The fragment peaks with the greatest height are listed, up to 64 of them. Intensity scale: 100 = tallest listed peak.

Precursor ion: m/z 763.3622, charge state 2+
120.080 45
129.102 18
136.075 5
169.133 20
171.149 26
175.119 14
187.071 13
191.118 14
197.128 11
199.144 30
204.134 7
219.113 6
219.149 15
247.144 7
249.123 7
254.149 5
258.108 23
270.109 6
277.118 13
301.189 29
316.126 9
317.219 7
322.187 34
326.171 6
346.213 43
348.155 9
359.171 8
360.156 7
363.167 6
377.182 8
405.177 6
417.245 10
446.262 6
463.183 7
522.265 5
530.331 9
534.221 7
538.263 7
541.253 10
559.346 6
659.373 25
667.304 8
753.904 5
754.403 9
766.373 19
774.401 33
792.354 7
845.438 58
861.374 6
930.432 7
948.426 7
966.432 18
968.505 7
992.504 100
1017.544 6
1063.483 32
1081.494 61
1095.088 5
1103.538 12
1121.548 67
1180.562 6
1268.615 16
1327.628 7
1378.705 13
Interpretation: ADAFEFADQ(+0.98)ILER
Conf.: very high
Close rivals: none
Mass error: +0.1 ppm; Explained intensity: 48%; Backbone bonds with an ion: 10 of 12; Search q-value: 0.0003; Precursor neutral mass: 1524.710 Da
Assigned peaks: [(992.504, "y8"), (1121.548, "y9"), (845.438, "y7"), (120.080, "imm(F)"), (774.401, "y6"), (659.373, "y5"), (258.108, "b3"), (1268.615, "y10"), (191.118, "internal AF-CO"), (175.119, "y1"), (187.071, "b2"), (277.118, "internal FE"), (1103.538, "y9-H2O"), (417.245, "y3"), (348.155, "internal AFE"), (530.331, "y4"), (377.182, "a4"), (463.183, "internal DAFE"), (249.123, "internal FE-CO"), (534.221, "b5"), (405.177, "b4"), (219.113, "internal AF")]

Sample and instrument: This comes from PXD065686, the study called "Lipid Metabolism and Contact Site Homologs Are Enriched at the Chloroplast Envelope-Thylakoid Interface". The biological material was derived from Lathyrus oleraceus. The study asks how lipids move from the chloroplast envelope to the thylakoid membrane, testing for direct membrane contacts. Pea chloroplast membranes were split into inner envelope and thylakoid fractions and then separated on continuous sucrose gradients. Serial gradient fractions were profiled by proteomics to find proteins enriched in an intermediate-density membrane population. Experimental condition: material: chloroplast membrane fraction; extract: sucrose gradient membrane fraction, in-gel tryptic digest. The protein sample was treated with trypsin for digestion. The instrument in this experiment was Orbitrap Eclipse.